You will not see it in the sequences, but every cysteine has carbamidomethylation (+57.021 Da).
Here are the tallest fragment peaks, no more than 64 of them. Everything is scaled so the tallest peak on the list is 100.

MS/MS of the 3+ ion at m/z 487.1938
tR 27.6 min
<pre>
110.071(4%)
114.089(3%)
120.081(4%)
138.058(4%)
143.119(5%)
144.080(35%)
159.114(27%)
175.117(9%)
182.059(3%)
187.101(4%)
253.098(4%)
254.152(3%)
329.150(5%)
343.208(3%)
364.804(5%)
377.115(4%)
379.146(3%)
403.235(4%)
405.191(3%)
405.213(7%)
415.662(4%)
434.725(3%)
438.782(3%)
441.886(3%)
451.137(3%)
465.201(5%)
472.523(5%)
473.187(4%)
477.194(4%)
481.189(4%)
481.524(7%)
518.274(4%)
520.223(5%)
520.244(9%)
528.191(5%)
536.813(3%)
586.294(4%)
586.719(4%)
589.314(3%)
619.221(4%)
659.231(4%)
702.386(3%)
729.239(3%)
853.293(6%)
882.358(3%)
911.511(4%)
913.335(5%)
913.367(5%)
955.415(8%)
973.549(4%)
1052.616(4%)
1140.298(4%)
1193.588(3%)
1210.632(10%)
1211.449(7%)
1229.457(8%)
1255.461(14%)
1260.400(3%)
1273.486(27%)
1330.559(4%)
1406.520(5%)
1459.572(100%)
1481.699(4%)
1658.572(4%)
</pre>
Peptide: SVTGFDSAHDTER with a calcium ion in place of two protons (+37.947 Da) (unlocalised), probability 90%
Source protein: Protein-glutamine gamma-glutamyltransferase 4 (TGM4, Q3I1X6)
Organism: Pan troglodytes
Measured neutral mass: 1458.560 Da
Ions assigned:
H immonium	110.071
F immonium	120.081
a2	159.114
y1	175.117
y5++	329.150
y3	405.213
prec-H2O+++	481.189
prec-NH3+++	481.524
y4	520.244
b10++	528.191
y10++	586.719
y11-H2O	1255.461
y11	1273.486
prec	1459.572

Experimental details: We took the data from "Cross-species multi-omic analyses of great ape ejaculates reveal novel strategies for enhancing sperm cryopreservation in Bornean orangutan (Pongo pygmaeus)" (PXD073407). The study covers Pan troglodytes and Pongo pygmaeus. Sample details: material: seminal plasma. Proteolysis was carried out with trypsin. The mass spectrometer used for acquisition was Orbitrap Fusion.